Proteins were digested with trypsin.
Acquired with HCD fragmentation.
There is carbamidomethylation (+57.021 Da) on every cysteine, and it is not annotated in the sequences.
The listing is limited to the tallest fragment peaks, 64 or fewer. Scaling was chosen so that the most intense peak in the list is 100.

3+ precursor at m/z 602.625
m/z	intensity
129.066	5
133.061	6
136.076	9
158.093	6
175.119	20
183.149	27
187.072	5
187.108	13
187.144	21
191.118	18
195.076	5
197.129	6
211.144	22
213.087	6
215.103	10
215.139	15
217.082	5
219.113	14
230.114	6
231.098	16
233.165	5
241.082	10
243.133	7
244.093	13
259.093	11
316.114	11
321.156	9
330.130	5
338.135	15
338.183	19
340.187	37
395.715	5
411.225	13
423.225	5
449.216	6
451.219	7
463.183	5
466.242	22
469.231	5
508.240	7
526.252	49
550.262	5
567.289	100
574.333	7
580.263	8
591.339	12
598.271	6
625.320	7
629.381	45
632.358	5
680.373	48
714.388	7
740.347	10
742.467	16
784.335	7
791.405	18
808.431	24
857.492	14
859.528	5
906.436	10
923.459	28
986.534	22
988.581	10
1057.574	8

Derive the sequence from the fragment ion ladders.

The neutral mass calculated from the precursor m/z 602.625 and charge 3+ is 1804.853 Da.

For the y series, read from the C-terminus and start from water plus a proton (19.018):
y1 175.119: +156.101 = R
y2 338.183: +163.064 = Y
y3 466.242: +128.059 = Q
y4 567.289: +101.047 = T
y5 680.373: +113.084 = L/I
y6 808.431: +128.058 = Q
y7 923.459: +115.028 = D
Going from the last y ion to the whole peptide (MH+): 882.40 = a gap that this step does not resolve

b ladder, starting at 1.007 for a proton, read from the N-terminus:
b2 259.093: +258.086 = perhaps E + E
b4 469.231: +210.138 = maybe L/I + P; order not shown
b5 598.271: +129.040 = E
b(n) 784.335: +186.064 = maybe W, or A + D, or E + G; order not shown

Given the precursor mass, the b ion at 784.335 and the y ion at 923.459 break bonds that are 99.07 apart: V

From these steps alone: {258.086}{210.138}E{186.064}VDQLTQYR. L stands for leucine or isoleucine, which have the same mass.

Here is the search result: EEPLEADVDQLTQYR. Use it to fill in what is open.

- EE: calculated 258.085, observed 258.086
- PL: calculated 210.137, observed 210.138
- AD: calculated 186.064, observed 186.064
Whole peptide: calculated 1804.848 Da, measured 1804.853.

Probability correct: 99%
Peak identities: 136.076 is Y immonium, 158.093 is y1-NH3, 175.119 is y1, 183.149 is int. PL-CO, 187.072 is int. AD, 187.108 is int. DV-CO, 187.144 is int. LT-CO, 197.129 is int. LT-H2O, 211.144 is int. PL, 215.103 is int. DV, 215.139 is int. LT, 230.114 is int. TQ, 231.098 is a2, 241.082 is b2-H2O, 243.133 is int. LE, 244.093 is int. DQ, 259.093 is b2, 316.114 is int. EAD, 321.156 is y2-NH3, 330.130 is int. DVD, 338.135 is b3-H2O, 338.183 is y2, 340.187 is int. EPL, 395.715 is y6-H2O++, 411.225 is int. PLEA, 449.216 is y3-NH3, 451.219 is b4-H2O, 466.242 is y3, 469.231 is b4, 526.252 is int. PLEAD, 550.262 is y4-NH3, 567.289 is y4, 580.263 is b5-H2O, 598.271 is b5, 625.320 is int. PLEADV, 680.373 is y5, 784.335 is b7, 791.405 is y6-NH3, 808.431 is y6, 906.436 is y7-NH3, 923.459 is y7